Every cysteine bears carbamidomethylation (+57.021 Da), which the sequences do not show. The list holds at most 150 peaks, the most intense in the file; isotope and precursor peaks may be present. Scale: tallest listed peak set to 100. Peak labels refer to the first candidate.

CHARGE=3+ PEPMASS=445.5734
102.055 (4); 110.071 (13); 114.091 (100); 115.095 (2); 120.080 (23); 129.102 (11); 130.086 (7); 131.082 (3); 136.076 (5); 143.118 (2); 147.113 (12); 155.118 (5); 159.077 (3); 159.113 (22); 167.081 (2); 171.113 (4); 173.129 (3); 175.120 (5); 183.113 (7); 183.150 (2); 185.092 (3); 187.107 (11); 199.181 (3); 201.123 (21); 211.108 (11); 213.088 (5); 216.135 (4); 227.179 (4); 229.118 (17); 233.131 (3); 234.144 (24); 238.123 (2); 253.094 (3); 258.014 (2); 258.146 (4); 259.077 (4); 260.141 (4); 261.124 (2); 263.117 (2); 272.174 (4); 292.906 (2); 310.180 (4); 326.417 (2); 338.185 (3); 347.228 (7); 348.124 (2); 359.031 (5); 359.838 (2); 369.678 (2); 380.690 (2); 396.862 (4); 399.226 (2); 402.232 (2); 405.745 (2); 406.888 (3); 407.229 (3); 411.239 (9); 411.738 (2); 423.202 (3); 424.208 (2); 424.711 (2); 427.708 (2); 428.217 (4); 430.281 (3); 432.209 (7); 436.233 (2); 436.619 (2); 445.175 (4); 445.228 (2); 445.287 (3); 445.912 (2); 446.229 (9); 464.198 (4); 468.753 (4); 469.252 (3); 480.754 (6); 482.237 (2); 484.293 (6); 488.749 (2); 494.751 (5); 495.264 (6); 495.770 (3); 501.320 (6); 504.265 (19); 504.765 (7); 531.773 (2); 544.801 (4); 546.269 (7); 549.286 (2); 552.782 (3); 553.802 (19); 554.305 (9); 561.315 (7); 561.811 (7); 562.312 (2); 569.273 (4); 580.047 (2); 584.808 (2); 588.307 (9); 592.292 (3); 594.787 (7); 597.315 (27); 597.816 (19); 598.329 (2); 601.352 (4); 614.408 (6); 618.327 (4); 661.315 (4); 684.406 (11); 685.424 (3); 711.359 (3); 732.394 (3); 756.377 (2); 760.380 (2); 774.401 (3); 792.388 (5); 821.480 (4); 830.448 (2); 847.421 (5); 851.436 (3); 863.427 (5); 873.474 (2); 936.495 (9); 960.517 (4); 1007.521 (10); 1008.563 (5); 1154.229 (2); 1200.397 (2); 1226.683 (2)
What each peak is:
147.113 y1 +K
234.144 y2 +S
347.228 y3 +L
484.293 y4 +H
684.406 y6 +SL
821.480 y7 +H
411.239 y7++
936.495 y8 +D
468.753 y8++
1007.521 y9 +A
504.265 y9++
553.802 y10++ +V
597.315 y11++ +S
229.118 b2 +(+42.01)-VS
399.226 b4 +VA
369.678 b7++ +DHS
851.436 b8 +L
494.751 b9++ +H
129.102 y1-H2O
130.086 y1-NH3
216.135 y2-H2O
402.232 y7-H2O++
495.264 y9-H2O++
544.801 y10-H2O++
588.307 y11-H2O++
211.108 b2-H2O
310.180 b3-H2O
114.091 a1
201.123 a2
143.118 int VA-CO
159.113 int SV-CO
171.113 int VA
187.107 int SV
253.094 int DH
258.146 int SVA
338.185 int HSL
423.202 int VADH
110.071 imm H
115.095 a1 13C
411.738 y7++ 13C
469.252 y8++ 13C
495.770 y9-H2O++ 13C
504.765 y9++ 13C
554.305 y10++ 13C
597.816 y11++ 13C
First choice: (+42.01)-VSVADHSLHLSK [0.99]
Modifications: acetylation on the N-terminus
Elemental formula: C58H95N17O19
Monoisotopic mass: 1333.6990 Da
Backbone bonds with an ion: 11 of 11
Precursor neutral mass: 1333.698 Da

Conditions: The sample was sourced from Homo sapiens. The digestion used trypsin. Peptide fragmentation: HCD.